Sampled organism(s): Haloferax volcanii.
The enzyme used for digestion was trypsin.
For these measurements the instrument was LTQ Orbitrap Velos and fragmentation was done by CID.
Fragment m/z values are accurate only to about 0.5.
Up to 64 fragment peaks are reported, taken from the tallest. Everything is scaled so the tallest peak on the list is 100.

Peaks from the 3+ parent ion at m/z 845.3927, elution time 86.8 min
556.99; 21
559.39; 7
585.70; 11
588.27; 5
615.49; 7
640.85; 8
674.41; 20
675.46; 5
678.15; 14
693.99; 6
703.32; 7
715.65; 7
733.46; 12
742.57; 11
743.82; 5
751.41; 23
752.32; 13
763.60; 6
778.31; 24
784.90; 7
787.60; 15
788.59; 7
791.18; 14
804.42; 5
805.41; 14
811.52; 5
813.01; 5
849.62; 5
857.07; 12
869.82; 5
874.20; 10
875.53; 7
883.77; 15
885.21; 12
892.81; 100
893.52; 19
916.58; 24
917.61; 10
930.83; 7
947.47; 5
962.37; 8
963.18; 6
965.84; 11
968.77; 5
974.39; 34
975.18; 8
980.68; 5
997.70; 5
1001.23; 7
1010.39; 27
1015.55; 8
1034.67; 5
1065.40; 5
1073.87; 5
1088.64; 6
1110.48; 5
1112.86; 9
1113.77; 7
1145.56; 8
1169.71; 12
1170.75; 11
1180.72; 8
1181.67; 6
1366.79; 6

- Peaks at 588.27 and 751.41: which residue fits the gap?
  Peak-to-peak difference 163.14; matches tyrosine (Y), residue mass 163.06.

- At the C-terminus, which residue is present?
  Residue: arginine (R).

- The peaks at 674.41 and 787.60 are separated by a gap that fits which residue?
  The difference is 113.19, which corresponds to leucine or isoleucine (L/I), residue mass 113.08.

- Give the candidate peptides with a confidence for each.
  1. SDDAQAYAGTAEGQGPVEIDAELAR [0.99]

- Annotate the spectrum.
  y5+ 559.39; y6+ 674.41; y7+ 787.60; y8+ 916.58; y10++ 556.99; y11+ 1169.71; y11++ 585.70; y13++ 678.15; y14++ 742.57; y15++ 778.31; y17++ 857.07; y18++ 892.81; y19++ 974.39; b6+ 588.27; b7+ 751.41; b22++ 1088.64; b24++ 1180.72; y9-H2O+ 997.70; y18-H2O++ 883.77; b8-H2O+ 804.42; b8-NH3+ 805.41; b7-H2O+ or y14-H2O++ 733.46; y6+ iso1 675.46; b7+ iso1 752.32; y7+ iso1 788.59; y8+ iso1 917.61

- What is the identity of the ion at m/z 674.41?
  At m/z 674.41 the ion is y6+, which denotes the last 6 residues (DAELAR), charge 1+.

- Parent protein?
  RNB domain-containing ribonuclease (FQA18_14845, A0A558G808), residues 2 to 26.

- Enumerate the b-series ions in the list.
  b6, b7, b22 and b24.

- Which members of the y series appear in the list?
  y5, y6, y7, y8, y10, y11, y13, y14, y15, y17, y18 and y19.